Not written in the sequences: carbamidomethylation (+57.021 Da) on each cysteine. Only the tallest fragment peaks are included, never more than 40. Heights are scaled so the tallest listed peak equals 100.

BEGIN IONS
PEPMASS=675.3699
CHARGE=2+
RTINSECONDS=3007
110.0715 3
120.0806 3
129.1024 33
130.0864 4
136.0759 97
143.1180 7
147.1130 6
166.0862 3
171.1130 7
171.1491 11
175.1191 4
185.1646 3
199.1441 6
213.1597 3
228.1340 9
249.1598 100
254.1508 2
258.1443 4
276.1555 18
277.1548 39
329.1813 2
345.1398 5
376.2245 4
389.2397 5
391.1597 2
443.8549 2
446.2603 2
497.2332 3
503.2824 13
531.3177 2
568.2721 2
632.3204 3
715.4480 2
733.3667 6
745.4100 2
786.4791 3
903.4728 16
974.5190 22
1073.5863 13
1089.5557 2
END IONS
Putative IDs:
1. YIVAGLTEGGIKE (very high, 99%)
Modifications: none
Calculated mass: 1348.7238 Da
Matched intensity: 79%
Bond coverage: 9 of 12
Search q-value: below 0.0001
Protein match: Maltose/maltodextrin transport system permease protein MalG (FUT82_05770, A0AAE6M6I2)
Residues: 265-277
Neutral mass: 1348.725 Da
Labelled peaks: a2 (249.1598) | Y immonium (136.0759) | b2 (277.1548) | y10 (974.5190) | y2 (276.1555) | y9 (903.4728) | y5 (503.2824) | y11 (1073.5863) | int VAG (228.1340) | int VA-CO (143.1180) | int VA (171.1130) | y7 (733.3667) | int TEGG (345.1398) | y3 (389.2397) | b3 (376.2245) | y2-H2O (258.1443) | int IV-CO (185.1646) | y6 (632.3204) | int IV (213.1597) | y4 (446.2603)

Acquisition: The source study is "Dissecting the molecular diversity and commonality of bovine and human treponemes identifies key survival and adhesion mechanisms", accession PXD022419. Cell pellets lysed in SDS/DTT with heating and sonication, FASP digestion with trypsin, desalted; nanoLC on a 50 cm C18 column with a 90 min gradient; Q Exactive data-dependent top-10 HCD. Conditions of this sample: material: cell pellet. Proteins were digested with trypsin. For these measurements the instrument was Q Exactive.